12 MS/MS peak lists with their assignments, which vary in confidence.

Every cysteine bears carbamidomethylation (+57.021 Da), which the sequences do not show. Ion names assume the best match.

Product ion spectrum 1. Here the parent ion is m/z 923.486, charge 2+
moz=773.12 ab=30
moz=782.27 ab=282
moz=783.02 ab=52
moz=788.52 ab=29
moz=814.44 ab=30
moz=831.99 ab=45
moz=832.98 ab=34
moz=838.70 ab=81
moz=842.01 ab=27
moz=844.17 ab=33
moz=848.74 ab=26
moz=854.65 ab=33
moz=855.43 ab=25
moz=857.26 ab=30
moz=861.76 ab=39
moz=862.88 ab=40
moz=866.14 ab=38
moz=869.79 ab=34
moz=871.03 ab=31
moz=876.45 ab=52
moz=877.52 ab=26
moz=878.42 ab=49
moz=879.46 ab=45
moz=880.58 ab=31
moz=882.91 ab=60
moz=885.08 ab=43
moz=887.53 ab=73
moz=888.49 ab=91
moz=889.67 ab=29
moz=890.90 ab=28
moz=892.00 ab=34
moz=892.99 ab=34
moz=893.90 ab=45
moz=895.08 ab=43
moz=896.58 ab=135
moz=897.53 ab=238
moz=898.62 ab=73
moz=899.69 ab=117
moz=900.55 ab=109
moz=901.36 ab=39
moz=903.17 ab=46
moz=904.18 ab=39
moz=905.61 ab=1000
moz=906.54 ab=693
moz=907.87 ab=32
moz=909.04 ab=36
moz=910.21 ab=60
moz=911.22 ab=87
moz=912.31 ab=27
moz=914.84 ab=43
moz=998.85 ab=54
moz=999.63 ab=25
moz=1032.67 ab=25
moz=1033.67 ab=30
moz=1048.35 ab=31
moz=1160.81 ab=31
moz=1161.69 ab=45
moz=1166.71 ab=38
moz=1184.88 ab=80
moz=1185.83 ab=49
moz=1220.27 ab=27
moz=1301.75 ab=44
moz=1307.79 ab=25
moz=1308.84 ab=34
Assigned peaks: none
First choice: no confident match

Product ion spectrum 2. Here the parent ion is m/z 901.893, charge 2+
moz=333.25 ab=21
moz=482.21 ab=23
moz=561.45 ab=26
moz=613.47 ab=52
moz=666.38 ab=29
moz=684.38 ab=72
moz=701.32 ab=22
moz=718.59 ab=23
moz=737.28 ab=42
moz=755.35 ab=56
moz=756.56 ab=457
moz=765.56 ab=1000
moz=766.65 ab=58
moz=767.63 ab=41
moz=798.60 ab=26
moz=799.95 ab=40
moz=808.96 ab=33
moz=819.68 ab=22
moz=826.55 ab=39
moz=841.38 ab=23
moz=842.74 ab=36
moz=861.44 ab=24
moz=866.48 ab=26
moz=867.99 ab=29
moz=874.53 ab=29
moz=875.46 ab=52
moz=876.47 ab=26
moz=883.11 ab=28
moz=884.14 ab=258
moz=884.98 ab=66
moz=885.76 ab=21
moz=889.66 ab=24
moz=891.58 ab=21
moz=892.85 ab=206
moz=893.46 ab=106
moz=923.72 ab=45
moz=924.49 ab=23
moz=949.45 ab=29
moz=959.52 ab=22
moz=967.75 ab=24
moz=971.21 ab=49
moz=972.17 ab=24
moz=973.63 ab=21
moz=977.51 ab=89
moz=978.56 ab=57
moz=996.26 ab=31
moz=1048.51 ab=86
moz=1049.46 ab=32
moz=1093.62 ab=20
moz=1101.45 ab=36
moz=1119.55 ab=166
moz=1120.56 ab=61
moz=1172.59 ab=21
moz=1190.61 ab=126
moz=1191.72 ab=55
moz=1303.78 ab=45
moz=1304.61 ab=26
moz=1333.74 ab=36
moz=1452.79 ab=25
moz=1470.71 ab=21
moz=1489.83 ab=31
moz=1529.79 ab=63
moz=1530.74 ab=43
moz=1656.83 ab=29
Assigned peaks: none
First choice: no reliable match

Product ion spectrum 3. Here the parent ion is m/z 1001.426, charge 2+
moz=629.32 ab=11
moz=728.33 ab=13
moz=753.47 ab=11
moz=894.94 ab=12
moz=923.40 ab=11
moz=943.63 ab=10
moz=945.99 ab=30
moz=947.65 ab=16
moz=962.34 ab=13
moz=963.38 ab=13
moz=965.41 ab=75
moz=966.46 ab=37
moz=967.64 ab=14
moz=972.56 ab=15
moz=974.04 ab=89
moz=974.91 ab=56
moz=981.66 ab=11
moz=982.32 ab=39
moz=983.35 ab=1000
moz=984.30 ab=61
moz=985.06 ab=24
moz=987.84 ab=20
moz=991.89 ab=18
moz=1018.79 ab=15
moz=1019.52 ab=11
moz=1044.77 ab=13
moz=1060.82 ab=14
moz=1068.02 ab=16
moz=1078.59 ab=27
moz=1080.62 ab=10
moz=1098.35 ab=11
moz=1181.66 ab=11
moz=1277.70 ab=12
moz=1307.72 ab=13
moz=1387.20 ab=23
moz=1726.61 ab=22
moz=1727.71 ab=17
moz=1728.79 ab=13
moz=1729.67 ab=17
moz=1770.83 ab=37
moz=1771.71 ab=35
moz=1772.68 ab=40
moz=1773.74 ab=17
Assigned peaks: none
First choice: none found

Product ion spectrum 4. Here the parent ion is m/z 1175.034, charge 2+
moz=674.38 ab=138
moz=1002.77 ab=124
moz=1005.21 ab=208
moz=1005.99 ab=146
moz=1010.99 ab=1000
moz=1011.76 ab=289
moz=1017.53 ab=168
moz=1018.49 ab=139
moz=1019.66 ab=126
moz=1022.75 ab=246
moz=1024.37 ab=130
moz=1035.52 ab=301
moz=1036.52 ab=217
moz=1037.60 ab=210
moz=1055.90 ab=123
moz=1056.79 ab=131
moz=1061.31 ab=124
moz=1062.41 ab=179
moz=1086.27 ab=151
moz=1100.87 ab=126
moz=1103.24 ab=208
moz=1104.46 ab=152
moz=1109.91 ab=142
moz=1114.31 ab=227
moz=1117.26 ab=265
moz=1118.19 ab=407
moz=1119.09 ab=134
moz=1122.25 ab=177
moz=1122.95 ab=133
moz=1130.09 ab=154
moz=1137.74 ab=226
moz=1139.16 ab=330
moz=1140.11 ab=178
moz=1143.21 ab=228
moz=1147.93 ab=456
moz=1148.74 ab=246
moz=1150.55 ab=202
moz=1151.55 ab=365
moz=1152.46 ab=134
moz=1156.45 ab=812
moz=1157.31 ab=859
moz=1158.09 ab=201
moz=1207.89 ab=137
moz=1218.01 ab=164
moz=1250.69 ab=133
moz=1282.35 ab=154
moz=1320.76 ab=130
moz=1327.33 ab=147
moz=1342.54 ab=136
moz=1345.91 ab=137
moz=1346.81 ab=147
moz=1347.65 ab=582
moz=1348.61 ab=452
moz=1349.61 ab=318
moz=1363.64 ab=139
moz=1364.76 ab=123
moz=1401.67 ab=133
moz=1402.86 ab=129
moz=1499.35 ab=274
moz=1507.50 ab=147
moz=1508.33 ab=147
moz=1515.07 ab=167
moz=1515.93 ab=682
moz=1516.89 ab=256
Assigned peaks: none
First choice: no confident match

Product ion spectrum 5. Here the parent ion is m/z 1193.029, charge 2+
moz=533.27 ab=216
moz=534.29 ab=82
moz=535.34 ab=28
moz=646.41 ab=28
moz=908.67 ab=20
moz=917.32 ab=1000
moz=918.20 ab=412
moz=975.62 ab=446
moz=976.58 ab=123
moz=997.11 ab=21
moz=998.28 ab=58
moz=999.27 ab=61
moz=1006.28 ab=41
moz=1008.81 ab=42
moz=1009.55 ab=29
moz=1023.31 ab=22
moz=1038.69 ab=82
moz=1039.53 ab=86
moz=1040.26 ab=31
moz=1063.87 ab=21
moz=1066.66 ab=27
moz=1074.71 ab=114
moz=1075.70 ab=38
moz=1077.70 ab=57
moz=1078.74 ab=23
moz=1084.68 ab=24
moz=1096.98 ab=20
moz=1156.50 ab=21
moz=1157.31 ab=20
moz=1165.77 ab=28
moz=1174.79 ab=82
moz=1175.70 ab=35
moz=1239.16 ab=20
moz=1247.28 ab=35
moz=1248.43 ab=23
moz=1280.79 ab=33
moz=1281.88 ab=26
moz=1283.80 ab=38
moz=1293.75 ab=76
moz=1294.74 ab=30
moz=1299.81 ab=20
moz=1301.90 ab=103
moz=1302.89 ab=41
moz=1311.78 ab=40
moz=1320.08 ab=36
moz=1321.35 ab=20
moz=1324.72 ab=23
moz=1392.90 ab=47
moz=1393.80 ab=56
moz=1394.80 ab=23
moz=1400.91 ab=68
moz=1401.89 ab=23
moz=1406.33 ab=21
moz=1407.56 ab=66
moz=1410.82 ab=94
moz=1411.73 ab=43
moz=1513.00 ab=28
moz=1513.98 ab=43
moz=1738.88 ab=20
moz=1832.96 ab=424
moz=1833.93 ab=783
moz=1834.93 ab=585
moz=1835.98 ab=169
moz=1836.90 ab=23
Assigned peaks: none
First choice: none found

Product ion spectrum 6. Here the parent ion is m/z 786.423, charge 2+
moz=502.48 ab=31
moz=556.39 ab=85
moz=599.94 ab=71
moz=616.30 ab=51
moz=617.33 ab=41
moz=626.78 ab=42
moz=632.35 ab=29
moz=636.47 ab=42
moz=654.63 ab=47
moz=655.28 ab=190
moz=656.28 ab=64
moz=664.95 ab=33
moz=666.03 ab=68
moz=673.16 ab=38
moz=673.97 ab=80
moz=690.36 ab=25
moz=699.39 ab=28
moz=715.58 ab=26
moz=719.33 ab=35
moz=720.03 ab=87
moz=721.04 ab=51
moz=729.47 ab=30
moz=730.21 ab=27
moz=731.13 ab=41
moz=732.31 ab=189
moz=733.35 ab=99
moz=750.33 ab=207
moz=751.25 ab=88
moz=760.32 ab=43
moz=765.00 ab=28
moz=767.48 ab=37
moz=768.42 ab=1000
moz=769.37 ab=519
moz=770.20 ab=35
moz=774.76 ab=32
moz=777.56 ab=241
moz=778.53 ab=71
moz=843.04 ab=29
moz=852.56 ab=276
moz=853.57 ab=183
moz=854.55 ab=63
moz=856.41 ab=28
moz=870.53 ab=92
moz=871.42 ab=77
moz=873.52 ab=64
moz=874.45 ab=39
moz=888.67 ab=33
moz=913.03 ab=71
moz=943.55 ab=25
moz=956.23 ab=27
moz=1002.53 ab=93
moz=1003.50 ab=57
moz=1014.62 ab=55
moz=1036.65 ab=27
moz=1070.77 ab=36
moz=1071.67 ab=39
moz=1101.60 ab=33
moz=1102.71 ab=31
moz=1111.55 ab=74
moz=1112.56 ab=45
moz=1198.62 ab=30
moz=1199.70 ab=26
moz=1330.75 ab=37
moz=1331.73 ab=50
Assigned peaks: 632.35 is y5, 719.33 is y6, 856.41 is y7, 943.55 is y8, 1014.62 is y9, 1111.55 is y10, 556.39 is y10++, 1198.62 is y11, 777.56 is p-H2O++, 1112.56 is y10 M+1, 1199.70 is y11 M+1
First choice: LLFSPASHSCLLAR
Match confidence: 90%

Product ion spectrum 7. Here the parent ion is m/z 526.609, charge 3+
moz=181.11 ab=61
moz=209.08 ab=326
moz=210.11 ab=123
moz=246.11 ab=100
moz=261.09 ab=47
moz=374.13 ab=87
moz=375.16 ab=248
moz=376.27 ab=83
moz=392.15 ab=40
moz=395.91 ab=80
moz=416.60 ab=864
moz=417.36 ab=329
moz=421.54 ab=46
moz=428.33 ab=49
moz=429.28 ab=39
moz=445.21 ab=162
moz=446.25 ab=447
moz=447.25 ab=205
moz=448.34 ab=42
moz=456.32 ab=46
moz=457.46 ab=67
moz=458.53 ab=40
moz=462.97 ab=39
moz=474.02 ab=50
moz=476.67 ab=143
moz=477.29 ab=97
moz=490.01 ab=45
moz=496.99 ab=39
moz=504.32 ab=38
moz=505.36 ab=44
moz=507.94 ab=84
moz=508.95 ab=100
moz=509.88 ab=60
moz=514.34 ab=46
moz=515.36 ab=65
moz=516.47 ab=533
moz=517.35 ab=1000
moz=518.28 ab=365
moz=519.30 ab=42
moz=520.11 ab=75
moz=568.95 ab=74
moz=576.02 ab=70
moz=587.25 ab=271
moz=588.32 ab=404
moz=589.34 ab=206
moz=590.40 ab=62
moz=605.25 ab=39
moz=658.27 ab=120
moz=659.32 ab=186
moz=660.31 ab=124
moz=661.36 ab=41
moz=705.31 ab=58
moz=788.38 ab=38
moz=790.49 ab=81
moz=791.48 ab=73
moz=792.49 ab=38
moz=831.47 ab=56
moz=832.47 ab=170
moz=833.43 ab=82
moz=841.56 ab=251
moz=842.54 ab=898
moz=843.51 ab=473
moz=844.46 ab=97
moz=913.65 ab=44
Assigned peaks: none
First choice: no peptide assigned

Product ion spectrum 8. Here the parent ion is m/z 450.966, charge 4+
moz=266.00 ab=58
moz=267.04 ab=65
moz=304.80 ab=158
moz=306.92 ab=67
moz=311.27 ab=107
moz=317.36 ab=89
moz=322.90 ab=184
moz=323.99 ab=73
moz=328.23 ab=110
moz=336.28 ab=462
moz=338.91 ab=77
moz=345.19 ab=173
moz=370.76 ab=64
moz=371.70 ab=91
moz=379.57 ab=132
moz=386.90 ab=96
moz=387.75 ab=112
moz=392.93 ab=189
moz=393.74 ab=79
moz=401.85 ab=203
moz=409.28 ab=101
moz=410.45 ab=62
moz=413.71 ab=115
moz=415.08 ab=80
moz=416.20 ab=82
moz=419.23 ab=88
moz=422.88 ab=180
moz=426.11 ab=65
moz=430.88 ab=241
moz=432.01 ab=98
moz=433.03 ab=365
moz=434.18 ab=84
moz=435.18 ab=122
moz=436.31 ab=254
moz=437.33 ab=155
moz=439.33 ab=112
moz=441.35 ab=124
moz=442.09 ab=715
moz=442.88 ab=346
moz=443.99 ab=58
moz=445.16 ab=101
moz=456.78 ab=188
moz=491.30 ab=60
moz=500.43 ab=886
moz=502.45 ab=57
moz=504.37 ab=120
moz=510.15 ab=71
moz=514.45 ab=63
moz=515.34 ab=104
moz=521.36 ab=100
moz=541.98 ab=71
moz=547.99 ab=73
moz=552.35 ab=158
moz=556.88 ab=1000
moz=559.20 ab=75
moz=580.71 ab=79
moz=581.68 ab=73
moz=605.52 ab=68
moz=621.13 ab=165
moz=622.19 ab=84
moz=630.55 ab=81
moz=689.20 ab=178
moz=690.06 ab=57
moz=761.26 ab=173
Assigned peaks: 409.28 is y3, 456.78 is y8++, 500.43 is y9++, 556.88 is y10++, 689.20 is b6, 345.19 is b6++, 401.85 is b7++, 445.16 is b8++, 630.55 is y11++ or b12-H2O++, 690.06 is b6 M+1
First choice: KNPDSM[Oxidation]LSPGHPDHPR
Match confidence: 90%
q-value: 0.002

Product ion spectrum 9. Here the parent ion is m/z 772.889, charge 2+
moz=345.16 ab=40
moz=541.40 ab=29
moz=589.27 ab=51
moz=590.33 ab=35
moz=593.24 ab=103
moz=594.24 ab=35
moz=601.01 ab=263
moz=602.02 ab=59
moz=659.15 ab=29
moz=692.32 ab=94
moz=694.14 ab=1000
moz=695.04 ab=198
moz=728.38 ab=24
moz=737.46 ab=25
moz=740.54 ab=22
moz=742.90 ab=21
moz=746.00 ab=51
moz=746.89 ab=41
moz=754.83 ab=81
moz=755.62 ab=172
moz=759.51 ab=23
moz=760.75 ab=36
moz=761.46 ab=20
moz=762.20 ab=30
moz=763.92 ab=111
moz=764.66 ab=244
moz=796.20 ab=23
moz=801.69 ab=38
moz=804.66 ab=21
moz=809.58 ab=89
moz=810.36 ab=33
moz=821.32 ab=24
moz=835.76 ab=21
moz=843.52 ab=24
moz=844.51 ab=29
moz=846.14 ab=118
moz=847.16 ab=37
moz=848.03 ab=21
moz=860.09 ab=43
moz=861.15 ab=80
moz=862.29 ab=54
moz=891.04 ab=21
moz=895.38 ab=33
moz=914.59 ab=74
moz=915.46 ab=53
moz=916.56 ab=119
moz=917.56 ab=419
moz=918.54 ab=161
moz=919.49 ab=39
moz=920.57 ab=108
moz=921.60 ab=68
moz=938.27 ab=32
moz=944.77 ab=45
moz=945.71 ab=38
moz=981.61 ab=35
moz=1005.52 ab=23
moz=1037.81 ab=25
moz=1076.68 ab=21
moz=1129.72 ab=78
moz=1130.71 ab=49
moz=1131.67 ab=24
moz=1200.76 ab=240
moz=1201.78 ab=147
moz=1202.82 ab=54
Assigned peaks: 345.16 is y3, 541.40 is y5, 759.51 is y7, 1129.72 is y10, 694.14 is y12++, 1200.76 is b11, 763.92 is p-H2O++, 1130.71 is y10 M+1, 1201.78 is b11 M+1
First choice: SAPCPLCFAPVVAR
Match confidence: 35%

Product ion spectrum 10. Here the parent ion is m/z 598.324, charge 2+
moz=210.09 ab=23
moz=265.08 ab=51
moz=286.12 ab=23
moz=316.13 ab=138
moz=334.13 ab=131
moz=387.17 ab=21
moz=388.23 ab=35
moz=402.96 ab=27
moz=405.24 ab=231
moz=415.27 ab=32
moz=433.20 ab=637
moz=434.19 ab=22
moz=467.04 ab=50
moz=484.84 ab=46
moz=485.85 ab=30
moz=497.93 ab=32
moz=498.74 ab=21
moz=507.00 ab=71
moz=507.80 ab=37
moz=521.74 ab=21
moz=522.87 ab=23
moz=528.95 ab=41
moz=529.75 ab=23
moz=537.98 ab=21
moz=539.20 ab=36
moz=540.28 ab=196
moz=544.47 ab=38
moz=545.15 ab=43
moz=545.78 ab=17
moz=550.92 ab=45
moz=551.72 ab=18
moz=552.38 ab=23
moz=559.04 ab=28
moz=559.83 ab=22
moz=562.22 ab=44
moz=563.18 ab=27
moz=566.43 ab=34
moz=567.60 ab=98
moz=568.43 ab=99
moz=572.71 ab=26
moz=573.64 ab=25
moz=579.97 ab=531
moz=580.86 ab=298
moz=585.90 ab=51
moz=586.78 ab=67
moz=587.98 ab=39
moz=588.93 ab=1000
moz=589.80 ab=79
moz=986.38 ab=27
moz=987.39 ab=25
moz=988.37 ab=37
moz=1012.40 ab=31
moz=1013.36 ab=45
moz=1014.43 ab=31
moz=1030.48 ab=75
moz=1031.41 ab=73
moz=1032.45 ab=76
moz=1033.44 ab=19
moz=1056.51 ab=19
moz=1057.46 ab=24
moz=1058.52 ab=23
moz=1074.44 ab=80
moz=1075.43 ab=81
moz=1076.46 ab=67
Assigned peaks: none
First choice: unknown

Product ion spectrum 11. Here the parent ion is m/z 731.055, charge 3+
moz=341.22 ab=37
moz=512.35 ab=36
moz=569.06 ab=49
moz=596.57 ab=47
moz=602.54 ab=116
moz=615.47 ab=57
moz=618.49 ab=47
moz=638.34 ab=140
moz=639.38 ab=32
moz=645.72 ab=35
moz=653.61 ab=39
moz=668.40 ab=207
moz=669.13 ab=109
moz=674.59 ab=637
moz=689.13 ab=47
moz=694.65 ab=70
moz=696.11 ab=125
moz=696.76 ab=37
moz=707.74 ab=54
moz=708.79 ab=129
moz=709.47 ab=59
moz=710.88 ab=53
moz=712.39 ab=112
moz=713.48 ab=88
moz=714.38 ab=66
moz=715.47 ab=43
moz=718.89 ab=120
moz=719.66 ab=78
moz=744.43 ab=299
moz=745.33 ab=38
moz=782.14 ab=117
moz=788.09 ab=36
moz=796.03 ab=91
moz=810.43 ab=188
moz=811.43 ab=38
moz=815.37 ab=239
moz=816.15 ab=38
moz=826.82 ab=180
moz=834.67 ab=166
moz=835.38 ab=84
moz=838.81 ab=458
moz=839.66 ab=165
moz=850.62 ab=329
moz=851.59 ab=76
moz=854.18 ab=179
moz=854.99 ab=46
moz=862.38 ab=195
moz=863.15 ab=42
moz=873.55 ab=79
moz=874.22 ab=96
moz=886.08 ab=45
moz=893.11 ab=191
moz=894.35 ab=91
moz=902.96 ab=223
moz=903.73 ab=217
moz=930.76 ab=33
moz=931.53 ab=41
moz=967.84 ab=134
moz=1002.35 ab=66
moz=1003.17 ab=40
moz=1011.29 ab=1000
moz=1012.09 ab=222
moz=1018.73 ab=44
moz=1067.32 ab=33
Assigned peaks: 902.96 is y18++, 668.40 is b7-NH3, 838.81 is y17++ or b18++
First choice: [Acetyl]-ADGTKIGIYAAVASAASSSPRR
Match confidence: 35%

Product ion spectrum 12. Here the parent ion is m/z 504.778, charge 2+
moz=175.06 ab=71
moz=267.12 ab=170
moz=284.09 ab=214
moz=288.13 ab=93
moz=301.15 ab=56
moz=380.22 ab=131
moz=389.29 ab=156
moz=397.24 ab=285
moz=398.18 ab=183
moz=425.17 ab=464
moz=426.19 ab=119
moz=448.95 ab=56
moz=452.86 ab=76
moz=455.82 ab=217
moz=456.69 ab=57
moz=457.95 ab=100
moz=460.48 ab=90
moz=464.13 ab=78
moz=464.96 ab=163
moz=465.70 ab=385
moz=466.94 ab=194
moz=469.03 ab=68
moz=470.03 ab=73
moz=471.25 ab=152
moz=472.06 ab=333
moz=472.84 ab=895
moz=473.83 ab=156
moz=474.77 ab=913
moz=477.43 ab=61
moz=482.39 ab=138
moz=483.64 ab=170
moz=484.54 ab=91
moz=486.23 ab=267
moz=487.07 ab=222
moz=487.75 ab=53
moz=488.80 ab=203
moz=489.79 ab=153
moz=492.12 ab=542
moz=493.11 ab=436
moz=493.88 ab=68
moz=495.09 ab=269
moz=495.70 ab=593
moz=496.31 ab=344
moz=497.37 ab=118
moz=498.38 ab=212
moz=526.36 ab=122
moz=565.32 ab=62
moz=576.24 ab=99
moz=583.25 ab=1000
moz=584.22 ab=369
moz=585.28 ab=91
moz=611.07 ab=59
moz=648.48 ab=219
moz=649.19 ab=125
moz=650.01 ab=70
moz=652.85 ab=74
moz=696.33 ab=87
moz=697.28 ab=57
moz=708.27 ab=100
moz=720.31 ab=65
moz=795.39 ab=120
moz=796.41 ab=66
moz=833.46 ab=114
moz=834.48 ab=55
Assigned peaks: 708.27 is y8, 795.39 is y9, 301.15 is b3, 284.09 is b3-NH3, 380.22 is b4-H2O or y4-H2O, 495.70 is p-H2O++, 796.41 is y9 M+1
First choice: VNSPAAAGPPK
Match confidence: 35%

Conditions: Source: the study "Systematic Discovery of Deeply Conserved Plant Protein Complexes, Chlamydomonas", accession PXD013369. Sample species: Chlamydomonas reinhardtii. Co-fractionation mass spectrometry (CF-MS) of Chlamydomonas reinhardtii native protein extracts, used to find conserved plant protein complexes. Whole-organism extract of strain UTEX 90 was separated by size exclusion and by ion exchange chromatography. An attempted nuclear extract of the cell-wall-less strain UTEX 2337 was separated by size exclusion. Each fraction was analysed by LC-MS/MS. For digestion, trypsin was used. Fragment tolerance: 0.5 m/z.